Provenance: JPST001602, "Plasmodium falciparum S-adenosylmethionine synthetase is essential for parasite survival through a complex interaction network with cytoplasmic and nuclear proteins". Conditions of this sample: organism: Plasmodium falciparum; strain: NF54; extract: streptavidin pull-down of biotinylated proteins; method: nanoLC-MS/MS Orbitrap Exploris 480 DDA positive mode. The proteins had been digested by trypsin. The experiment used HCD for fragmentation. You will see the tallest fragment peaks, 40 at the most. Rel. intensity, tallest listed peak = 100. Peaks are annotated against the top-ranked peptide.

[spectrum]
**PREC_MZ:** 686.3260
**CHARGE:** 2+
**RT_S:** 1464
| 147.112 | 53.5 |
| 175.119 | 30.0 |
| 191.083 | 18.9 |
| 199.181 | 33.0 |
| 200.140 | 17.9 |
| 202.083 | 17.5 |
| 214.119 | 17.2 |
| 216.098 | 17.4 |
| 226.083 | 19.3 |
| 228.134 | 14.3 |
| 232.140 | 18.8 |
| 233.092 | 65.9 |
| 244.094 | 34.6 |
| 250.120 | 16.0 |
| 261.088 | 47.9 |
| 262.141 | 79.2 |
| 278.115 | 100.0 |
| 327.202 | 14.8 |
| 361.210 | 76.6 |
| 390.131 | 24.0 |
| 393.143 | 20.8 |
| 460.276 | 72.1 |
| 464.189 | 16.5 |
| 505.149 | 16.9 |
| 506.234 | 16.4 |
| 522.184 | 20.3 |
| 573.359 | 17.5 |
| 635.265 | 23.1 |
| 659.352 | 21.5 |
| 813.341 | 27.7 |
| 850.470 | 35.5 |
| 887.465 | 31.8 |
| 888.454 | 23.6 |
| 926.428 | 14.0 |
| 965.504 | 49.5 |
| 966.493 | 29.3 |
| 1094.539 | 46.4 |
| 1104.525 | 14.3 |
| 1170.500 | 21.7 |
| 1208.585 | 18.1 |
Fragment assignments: 147.112 -> y1, 262.141 -> y2, 361.210 -> y3, 460.276 -> y4, 573.359 -> y5, 850.470 -> y7, 965.504 -> y8, 1094.539 -> y9, 1208.585 -> y10, 278.115 -> b2, 522.184 -> b4, 261.088 -> b2-NH3, 390.131 -> b3-NH3, 250.120 -> a2, 200.140 -> internal NI-CO, 216.098 -> internal NE-CO, 226.083 -> internal NE-H2O, 228.134 -> internal NI, 244.094 -> internal NE, 327.202 -> internal NIV, 393.143 -> internal DYN
Best candidate: YNEDYNIVVDK
Confidence in the match: 99%
Other possibilities: none found
PTMs: none
Chemical formula: C61H90N14O22
Error: +1.5 ppm
Intensity explained: 63%
Backbone bonds with an ion: 9 of 10
Order not fixed by the main ion series: Y5-N6